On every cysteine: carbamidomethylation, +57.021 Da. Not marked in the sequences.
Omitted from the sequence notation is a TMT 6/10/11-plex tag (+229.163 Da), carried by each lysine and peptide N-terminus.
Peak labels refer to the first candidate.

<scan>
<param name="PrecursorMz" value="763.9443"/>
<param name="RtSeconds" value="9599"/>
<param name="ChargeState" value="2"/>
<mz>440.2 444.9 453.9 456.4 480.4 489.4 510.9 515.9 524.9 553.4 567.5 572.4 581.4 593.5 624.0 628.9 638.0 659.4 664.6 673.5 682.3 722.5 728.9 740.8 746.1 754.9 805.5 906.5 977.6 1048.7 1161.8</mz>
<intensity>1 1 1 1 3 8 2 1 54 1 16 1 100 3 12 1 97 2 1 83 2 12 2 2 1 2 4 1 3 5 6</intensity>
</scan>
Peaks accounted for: 805.5 [y(8)], 456.4 [b(2) +LI], 593.5 [b(3) +H], 722.5 [b(4) +E], 906.5 [b(6) +PS], 977.6 [b(7) +A], 489.4 [b(7)++], 1048.7 [b(8) +A], 524.9 [b(8)++], 1161.8 [b(9) +L], 581.4 [b(9)++], 638.0 [b(10)++ +L], 673.5 [b(11)++ +A], 480.4 [b(7)-H2O++]
Candidates:
1. LIHEPSAALLAY, probability 0.99
Elemental formula: C69[13C]4H116N15[15N]O19
Matched intensity: 88%
Cleavages seen: 9 of 11
Organism: Homo sapiens
Measured neutral mass: 1525.874 Da
Residues the ladder does not order: L1-I2, P5-S6

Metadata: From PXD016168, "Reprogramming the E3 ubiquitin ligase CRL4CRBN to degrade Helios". Sampled organism(s): Homo sapiens. Conditions of this sample: run type: fraction series; strain: Jurkat; material: cells; health: T-cell acute lymphoblastic leukemia cell line; time: 4 hours; tmt channels: vehicle (DMSO) x3, ALV1 1 µM, ALV2 1 µM; fraction: 7. The digest was prepared with trypsin. Instrument: Orbitrap Fusion Lumos; fragmentation: CID. The fragment scans are low resolution (about ±0.5 m/z).